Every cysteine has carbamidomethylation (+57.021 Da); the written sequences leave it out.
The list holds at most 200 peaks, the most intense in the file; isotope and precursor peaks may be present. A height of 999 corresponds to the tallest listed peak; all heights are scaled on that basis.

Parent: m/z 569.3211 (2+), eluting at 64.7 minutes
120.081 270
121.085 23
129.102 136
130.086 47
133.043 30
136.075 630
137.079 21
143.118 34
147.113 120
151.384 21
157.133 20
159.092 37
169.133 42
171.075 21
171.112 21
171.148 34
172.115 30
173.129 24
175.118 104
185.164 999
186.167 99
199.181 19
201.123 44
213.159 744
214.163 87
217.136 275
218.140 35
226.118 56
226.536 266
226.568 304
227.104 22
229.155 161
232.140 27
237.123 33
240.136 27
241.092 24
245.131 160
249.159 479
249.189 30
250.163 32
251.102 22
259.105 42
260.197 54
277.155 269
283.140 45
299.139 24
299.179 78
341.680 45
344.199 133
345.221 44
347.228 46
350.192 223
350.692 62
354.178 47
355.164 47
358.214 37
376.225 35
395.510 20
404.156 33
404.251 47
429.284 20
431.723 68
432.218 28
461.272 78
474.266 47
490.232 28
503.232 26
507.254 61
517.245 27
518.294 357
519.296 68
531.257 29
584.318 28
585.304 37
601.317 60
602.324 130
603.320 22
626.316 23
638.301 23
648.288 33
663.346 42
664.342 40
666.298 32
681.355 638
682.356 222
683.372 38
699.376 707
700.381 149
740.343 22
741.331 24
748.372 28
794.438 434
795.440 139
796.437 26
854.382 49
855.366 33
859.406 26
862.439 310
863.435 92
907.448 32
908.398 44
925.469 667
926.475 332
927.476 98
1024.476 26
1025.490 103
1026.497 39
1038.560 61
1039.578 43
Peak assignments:
mz,ion
147.113,y1 +K
260.197,y2 +I
347.228,y3 +S
404.251,y4 +G
461.272,y5 +G
518.294,y6 +G
681.355,y7 +Y
794.438,y8 +L
1038.560,y10 +LM
213.159,b2 +VL
344.199,b3 +M
129.102,y1-H2O
130.086,y1-NH3
663.346,y7-H2O
185.164,a2
173.129,SI-CO internal
201.123,SI internal
217.136,LM-CO internal
245.131,LM internal
249.159,LY-CO internal
259.105,GGGS internal
277.155,LY internal
358.214,LML internal
136.075,imm(Y)
137.079,imm(Y) isotope
186.167,a2 isotope
214.163,b2 isotope
218.140,LM-CO internal isotope
250.163,LY-CO internal isotope
519.296,y6 isotope
682.356,y7 isotope
795.440,y8 isotope
796.437,y8 2nd isotope
Best hit: VLMLYGGGSIK 99%
Mods: none
Chemical formula: C52H88N12O14S
Matched intensity: 52%
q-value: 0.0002
Protein: NADH-dependent alcohol dehydrogenase (CBS1_07345, A0ABX5QTG6)
Protein's organism: Fervidobacterium changbaicum
Measured neutral mass: 1136.628 Da

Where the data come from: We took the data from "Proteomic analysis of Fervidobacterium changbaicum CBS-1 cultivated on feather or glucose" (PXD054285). Organism of origin: Fervidobacterium changbaicum. Peptides were produced with trypsin as the protease. Mass spectrometer: Orbitrap Exploris 480.